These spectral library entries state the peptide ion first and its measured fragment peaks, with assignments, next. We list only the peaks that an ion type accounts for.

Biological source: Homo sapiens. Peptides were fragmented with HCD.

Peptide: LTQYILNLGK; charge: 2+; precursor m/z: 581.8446
84.045	0.098 [imm(Q-NH3)]
84.081	0.064 [imm(K-NH3)]
86.097	1.000 [imm(L/I)]
87.056	0.017 [imm(N)]
101.071	0.295 [imm(Q)]
129.102	0.093 [y(1)-H2O+]
130.086	0.038 [y(1)-NH3+]
136.075	0.088 [imm(Y)]
147.113	0.102 [y(1)+]
171.112	0.023 [internal LG]
186.124	0.013 [y(2)-H2O+]
187.144	0.265 [a(2)+]
197.128	0.129 [b(2)-H2O+]
200.139	0.057 [internal LN-CO]
204.134	0.135 [y(2)+]
212.103	0.030 [internal TQ-H2O]
215.139	0.166 [b(2)+]
227.176	0.013 [internal IL]
228.134	0.079 [internal LN]
230.113	0.125 [internal TQ]
249.159	0.030 [internal YI-CO]
264.135	0.055 [internal QY-CO]
277.154	0.028 [internal YI]
292.129	0.038 [internal QY]
317.218	0.120 [y(3)+]
325.187	0.122 [b(3)-H2O+]
341.217	0.065 [internal ILN]
343.197	0.041 [b(3)+]
390.238	0.012 [internal YIL]
393.176	0.041 [internal TQY]
405.213	0.040 [internal QYI]
414.234	0.042 [y(4)-NH3+]
431.261	0.202 [y(4)+]
454.304	0.016 [internal ILNL]
488.251	0.013 [b(4)-H2O+]
504.279	0.051 [internal YILN]
506.261	0.041 [b(4)+]
516.789	0.014 [y(9)-NH3++]
544.345	0.286 [y(5)+]
657.429	0.235 [y(6)+]
820.492	0.364 [y(7)+]
931.525	0.120 [y(8)-NH3+]
948.552	0.096 [y(8)+]
1049.596	0.066 [y(9)+]
Confidence in the match: 0.99

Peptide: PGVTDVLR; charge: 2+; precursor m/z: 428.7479
127.087	0.105 [a(2)+]
155.082	0.575 [b(2)+]
158.092	0.031 [y(1)-NH3+]
175.119	0.245 [y(1)+]
213.160	0.010 [internal VL]
217.083	0.017 [internal TD]
226.155	0.057 [a(3)+]
254.150	0.123 [b(3)+]
271.177	0.050 [y(2)-NH3+]
288.203	0.047 [y(2)+]
316.150	0.050 [internal VTD]
337.189	0.038 [b(4)-H2O+]
370.247	0.017 [y(3)-NH3+]
373.171	0.024 [internal GVTD]
387.272	0.459 [y(3)+]
470.226	0.029 [b(5)+]
485.271	0.020 [y(4)-NH3+]
502.299	0.145 [y(4)+]
585.334	0.030 [y(5)-H2O+]
586.323	0.024 [y(5)-NH3+]
603.348	0.586 [y(5)+]
685.392	0.020 [y(6)-NH3+]
702.415	0.326 [y(6)+]
741.428	0.045 [y(7)-H2O+]
742.415	0.037 [y(7)-NH3+]
759.437	1.000 [y(7)+]
Confidence in the match: 0.99

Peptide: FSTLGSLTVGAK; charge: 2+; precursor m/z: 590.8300
120.081	0.497 [imm(F)]
129.102	0.221 [y(1)-H2O+]
130.086	0.125 [y(1)-NH3+]
147.113	0.213 [y(1)+]
207.113	0.249 [a(2)+]
217.098	0.122 [b(2)-H2O+]
218.150	0.135 [y(2)+]
235.108	0.124 [b(2)+]
258.145	0.091 [y(3)-NH3+]
275.171	0.169 [y(3)+]
308.161	0.038 [a(3)+]
318.145	0.395 [b(3)-H2O+]
336.156	0.060 [b(3)+]
338.208	0.052 [y(7)++]
374.241	0.098 [y(4)+]
464.777	0.193 [y(10)-H2O++]
475.287	0.119 [y(5)+]
588.376	0.076 [y(6)+]
675.406	0.207 [y(7)+]
732.425	1.000 [y(8)+]
845.509	0.323 [y(9)+]
946.559	0.287 [y(10)+]
1033.595	0.117 [y(11)+]
Confidence in the match: 0.90

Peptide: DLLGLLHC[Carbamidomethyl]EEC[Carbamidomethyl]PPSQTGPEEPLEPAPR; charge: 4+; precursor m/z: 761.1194
155.084	0.018 [internal GP]
175.122	0.027 [y(1)+]
183.153	0.110 [internal PL-CO]
199.112	0.011 [internal PE-CO]
201.127	0.012 [a(2)+]
209.096	0.011 [internal PE-H2O]
211.148	0.112 [internal PL]
220.639	0.175 [y(4)++]
227.107	0.079 [internal PE]
243.139	0.033 [internal LE]
251.155	0.028 [internal LH]
255.150	0.010 [y(2)-NH3+]
259.097	0.029 [internal EE]
272.176	0.074 [y(2)+]
276.155	0.029 [y(5)-H2O++]
284.129	0.040 [internal GPE]
338.139	0.019 [internal PEE-H2O]
340.193	0.208 [internal EPL]
342.208	0.023 [b(3)+]
343.214	0.033 [y(3)+]
356.152	0.124 [internal PEE]
381.225	0.031 [y(7)-H2O++]
385.179	0.030 [internal TGPE]
390.231	0.590 [y(7)++]
410.212	0.031 [internal PPSQ]
413.175	0.072 [internal GPEE]
440.270	1.000 [y(4)+]
511.256	0.024 [internal PPSQT]
551.306	0.036 [y(5)-H2O+]
558.798	0.025 [y(10)-H2O++]
567.804	0.059 [y(10)++]
569.315	0.279 [y(5)+]
596.311	0.039 [y(11)++]
646.838	0.025 [y(12)++]
670.806	0.011 [b(11)++]
682.403	0.100 [y(6)+]
779.456	0.397 [y(7)+]
802.912	0.071 [y(15)++]
842.440	0.011 [y(16)-H2O++]
851.443	0.085 [y(16)++]
908.504	0.049 [y(8)+]
1019.526	0.010 [y(9)-H2O+]
1037.541	0.011 [y(9)+]
1058.484	0.024 [b(19)-H2O++]
1123.009	0.065 [b(20)-H2O++]
1131.513	0.120 [y(20)-H2O++]
1134.596	0.035 [y(10)+]
1191.635	0.022 [y(11)+]
Confidence in the match: 0.99

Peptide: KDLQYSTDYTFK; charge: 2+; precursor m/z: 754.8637
101.071	0.081 [imm(Q)]
101.107	0.089 [a(1)+]
120.080	0.349 [imm(F)]
129.102	1.000 [y(1)-H2O+]
130.086	0.238 [y(1)-NH3+]
136.075	0.263 [imm(Y)]
147.112	0.362 [y(1)+]
226.117	0.221 [b(2)-H2O+]
227.101	0.110 [b(2)-NH3+]
244.127	0.280 [b(2)+]
276.169	0.049 [y(2)-H2O+]
294.180	0.418 [y(2)+]
339.200	0.080 [b(3)-H2O+]
357.214	0.180 [b(3)+]
368.190	0.128 [b(6)++]
395.228	0.286 [y(3)+]
405.211	0.044 [internal LQY]
468.242	0.174 [b(4)-NH3+]
485.265	0.116 [b(4)+]
558.291	0.400 [y(4)+]
631.302	0.053 [b(5)-NH3+]
648.329	0.137 [b(5)+]
673.317	0.114 [y(5)+]
745.869	0.180 [precursor-H2O++]
746.357	0.335 [precursor-NH3++]
774.362	0.129 [y(6)+]
861.394	0.509 [y(7)+]
951.437	0.351 [b(8)+]
1024.439	0.577 [y(8)+]
1114.496	0.088 [b(9)+]
1135.485	0.134 [y(9)-NH3+]
1136.489	0.139 [y(9)-NH3+ 13C]
1152.511	0.234 [y(9)+]
1197.537	0.100 [b(10)-H2O+]
1198.525	0.047 [b(10)-NH3+]
1215.538	0.128 [b(10)+]
1216.544	0.173 [b(10)+ 13C]
1265.605	0.273 [y(10)+]
1362.606	0.080 [b(11)+]
1380.622	0.289 [y(11)+]
Confidence in the match: 0.99

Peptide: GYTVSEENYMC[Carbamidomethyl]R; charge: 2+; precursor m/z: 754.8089
133.044	0.013 [imm(C(cam))]
136.075	0.166 [imm(Y)]
158.093	0.025 [y(1)-NH3+]
173.128	0.255 [internal TV-CO]
175.119	0.275 [y(1)+]
183.113	0.025 [internal TV-H2O]
193.097	0.383 [a(2)+]
201.124	0.091 [internal TV]
217.082	0.030 [internal SE]
221.092	0.335 [b(2)+]
244.093	0.021 [internal EN]
265.118	0.027 [internal YT]
304.129	0.464 [b(3)-H2O+]
322.139	0.327 [b(3)+]
335.151	0.106 [y(2)+]
403.198	0.113 [b(4)-H2O+]
449.167	0.018 [y(3)-NH3+]
466.189	0.140 [y(3)+]
490.232	0.024 [b(5)-H2O+]
629.252	0.104 [y(4)+]
635.763	0.018 [y(10)-H2O++]
743.297	0.205 [y(5)+]
872.335	0.270 [y(6)+]
1001.385	0.234 [y(7)+]
1070.402	0.054 [y(8)-H2O+]
1088.412	1.000 [y(8)+]
1187.480	0.283 [y(9)+]
1288.528	0.077 [y(10)+]
Confidence in the match: 0.99